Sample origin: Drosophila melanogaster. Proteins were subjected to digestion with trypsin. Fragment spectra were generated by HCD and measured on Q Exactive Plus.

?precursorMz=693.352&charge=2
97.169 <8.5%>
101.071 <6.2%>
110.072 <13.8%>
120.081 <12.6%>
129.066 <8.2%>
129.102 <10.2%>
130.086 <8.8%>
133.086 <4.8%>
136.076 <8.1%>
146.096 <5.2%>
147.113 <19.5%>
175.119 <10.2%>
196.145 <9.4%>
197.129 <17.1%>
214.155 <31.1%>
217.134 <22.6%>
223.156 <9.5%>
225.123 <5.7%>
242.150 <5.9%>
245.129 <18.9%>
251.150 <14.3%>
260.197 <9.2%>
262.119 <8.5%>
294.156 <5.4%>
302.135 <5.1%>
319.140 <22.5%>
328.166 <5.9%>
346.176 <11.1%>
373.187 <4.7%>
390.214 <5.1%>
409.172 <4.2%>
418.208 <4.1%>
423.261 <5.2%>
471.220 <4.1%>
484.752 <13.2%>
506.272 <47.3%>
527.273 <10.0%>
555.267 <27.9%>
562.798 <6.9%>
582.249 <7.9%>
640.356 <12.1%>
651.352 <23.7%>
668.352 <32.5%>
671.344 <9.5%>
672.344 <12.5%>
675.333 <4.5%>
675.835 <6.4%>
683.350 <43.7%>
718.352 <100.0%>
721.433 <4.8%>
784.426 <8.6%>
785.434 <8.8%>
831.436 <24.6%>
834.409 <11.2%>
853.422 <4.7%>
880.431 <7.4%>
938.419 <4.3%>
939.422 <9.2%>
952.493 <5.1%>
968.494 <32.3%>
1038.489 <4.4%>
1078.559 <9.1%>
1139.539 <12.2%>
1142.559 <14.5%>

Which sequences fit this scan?
FNGVHIPDSPFR
ID confidence: almost certain

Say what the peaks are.
| m/z | ion |
|---|---|
| 718.352 | y6 |
| 506.272 | y4 |
| 668.352 | b6 |
| 968.494 | y8 |
| 555.267 | b5 |
| 831.436 | y7 |
| 217.134 | internal PF-CO |
| 319.140 | b3 |
| 245.129 | internal PF |
| 251.150 | internal HI |
| 110.072 | immonium H |
| 484.752 | y8++ |
| 120.081 | immonium F |
| 640.356 | a6 |
| 175.119 | y1 |
| 527.273 | a5 |
| 223.156 | internal HI-CO |
| 262.119 | b2 |
| 880.431 | b8 |
| 562.798 | y10++ |
| 294.156 | internal GVH |
| 390.214 | a4 |
| 418.208 | b4 |
Probably co-isolated: QIDNQLTM[+15.9949]YLK (2+, m/z 691.85): y1 147.113, b2 242.150, y2 260.197, y3 423.261, b4 471.220, y5 671.344, y6 784.426